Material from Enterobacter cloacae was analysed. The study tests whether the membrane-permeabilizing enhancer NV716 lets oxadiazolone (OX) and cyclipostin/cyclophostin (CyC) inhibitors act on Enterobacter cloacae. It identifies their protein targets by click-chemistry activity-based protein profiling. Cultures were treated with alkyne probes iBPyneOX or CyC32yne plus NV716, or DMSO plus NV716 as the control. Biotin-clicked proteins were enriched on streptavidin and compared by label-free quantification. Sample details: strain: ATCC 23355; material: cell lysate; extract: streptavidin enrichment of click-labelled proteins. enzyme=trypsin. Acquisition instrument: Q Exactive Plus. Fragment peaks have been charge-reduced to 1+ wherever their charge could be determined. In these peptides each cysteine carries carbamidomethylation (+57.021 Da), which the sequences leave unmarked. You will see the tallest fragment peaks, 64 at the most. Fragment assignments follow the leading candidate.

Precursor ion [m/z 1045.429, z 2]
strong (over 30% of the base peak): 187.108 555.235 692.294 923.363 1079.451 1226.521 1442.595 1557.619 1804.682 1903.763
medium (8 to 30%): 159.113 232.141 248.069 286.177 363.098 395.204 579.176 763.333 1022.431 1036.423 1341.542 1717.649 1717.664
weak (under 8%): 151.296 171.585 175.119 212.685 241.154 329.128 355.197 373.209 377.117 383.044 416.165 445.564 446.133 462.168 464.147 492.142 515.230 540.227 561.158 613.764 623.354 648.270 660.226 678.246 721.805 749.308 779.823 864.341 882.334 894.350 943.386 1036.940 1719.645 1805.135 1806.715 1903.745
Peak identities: 175.119 (y1 +R) | 232.141 (y2 +G) | 395.204 (y3 +Y) | 555.235 (y4 +C) | 692.294 (y5 +H) | 763.333 (y6 +A) | 923.363 (y7 +C) | 1022.431 (y8 +V) | 1079.451 (y9 +G) | 540.227 (y9²⁺) | 1226.521 (y10 +F) | 613.764 (y10²⁺) | 1341.542 (y11 +D) | 1442.595 (y12 +T) | 721.805 (y12²⁺) | 1557.619 (y13 +D) | 1717.649 (y14 +C) | 1804.682 (y15 +S) | 1903.745 (y16 +V) | 187.108 (b2 +SV) | 286.177 (b3 +V) | 373.209 (b4 +S) | 648.270 (b6 +CD) | 749.308 (b7 +T) | 864.341 (b8 +D) | 943.386 (y16-H2O²⁺) | 355.197 (b4-H2O) | 515.230 (b5-H2O) | 159.113 (a2) | 1036.423 (prec-H2O²⁺) | 248.069 (SC internal) | 363.098 (SCD internal) | 462.168 (VSCD internal) | 464.147 (SCDT internal) | 492.142 (CDTD internal)
Call: SVVSCDTDFGVCAHCYGR
Confidence: secure
PTMs: only the fixed ones | Molecular formula: C85H128N26O30S3 | Matched intensity: 84% | Cleavages seen: 16 of 17 | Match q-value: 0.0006 | Source protein: DNA-directed RNA polymerase subunit beta' (rpoC, A0A7H8UAG5) | Residues: 884-901